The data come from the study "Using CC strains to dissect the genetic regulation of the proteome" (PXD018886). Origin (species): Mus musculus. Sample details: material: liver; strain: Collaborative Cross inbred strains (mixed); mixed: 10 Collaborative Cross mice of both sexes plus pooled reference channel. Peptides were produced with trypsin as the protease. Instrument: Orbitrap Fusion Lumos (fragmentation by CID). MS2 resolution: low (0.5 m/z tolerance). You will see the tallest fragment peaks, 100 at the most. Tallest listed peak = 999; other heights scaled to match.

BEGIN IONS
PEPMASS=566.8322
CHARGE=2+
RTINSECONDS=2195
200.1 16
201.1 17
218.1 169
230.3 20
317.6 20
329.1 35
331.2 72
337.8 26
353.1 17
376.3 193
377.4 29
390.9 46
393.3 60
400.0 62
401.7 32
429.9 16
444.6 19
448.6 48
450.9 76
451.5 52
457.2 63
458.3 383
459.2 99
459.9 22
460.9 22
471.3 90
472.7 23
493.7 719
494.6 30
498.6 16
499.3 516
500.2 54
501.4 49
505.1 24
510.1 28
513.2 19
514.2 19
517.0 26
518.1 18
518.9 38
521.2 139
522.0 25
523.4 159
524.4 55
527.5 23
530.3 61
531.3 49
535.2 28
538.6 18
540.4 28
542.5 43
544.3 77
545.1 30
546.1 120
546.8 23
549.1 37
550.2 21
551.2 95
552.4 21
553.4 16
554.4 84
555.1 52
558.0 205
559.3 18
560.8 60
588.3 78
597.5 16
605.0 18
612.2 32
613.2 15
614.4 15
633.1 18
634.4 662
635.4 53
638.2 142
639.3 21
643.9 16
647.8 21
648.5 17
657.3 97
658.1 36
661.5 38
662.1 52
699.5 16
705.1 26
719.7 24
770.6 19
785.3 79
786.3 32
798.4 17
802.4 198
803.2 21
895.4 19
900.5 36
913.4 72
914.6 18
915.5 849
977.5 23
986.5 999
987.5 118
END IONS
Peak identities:
mz,ion
218.1,y2
331.2,y3
499.3,y5
521.2,b2
634.4,b3
802.4,b5
915.5,b6
986.5,b7
785.3,b5-NH3
558.0,precursor-H2O++
500.2,y5 iso1
522.0,b2 iso1
635.4,b3 iso1
786.3,b5-NH3 iso1
803.2,b5 iso1
987.5,b7 iso1
Likeliest peptide: [+229.1629]-YQIPALAQ, confident
Calculated monoisotopic mass: 1131.6491 Da; Cleavages seen: 5 of 7; Specificity: one end was not made by the enzyme; Order not fixed by the main ion series: Y1-Q2, P4-A5